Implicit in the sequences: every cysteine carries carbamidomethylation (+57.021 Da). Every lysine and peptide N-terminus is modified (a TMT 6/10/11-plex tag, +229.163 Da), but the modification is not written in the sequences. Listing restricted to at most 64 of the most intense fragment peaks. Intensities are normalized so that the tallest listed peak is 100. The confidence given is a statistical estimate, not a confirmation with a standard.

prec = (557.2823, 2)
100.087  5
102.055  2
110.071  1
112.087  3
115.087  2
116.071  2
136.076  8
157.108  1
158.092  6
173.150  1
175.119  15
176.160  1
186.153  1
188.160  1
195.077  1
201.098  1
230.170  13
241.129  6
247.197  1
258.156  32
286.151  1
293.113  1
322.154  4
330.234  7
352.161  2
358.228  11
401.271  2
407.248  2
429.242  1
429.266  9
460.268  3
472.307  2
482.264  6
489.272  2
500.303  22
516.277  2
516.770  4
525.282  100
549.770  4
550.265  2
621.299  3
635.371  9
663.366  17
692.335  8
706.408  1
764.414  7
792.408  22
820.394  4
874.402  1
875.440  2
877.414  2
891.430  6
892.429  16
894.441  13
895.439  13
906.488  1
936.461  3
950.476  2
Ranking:
1. QAAYEM(ox)R (almost certain)
Mods: oxidation on M6 | Chemical formula: C44[13C]4H77N12[15N]O15S | Calculated mass: 1112.5487 Da | Error: +1.2 ppm | Cleavages seen: 6 of 6 | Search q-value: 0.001
Fragment annotation:
102.055 → imm E
112.087 → imm R-NH3
136.076 → imm Y
157.108 → y1-H2O
158.092 → y1-NH3
175.119 → y1
230.170 → intact tag
258.156 → y2-CH4SO
322.154 → y2
330.234 → a1
358.228 → b1
401.271 → a2
429.266 → b2
472.307 → a3
500.303 → b3
525.282 → prec-CH4SO²⁺
550.265 → y4-CH4SO
621.299 → y5-CH4SO
635.371 → a4
663.366 → b4
692.335 → y6-CH4SO
764.414 → a5
792.408 → b5
875.440 → b6-CH4SO

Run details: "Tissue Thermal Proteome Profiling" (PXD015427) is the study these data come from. The sample originates from Rattus norvegicus. Proteins were proteolysed with trypsin. The mass spectrometer used was Q Exactive, with HCD as the fragmentation method.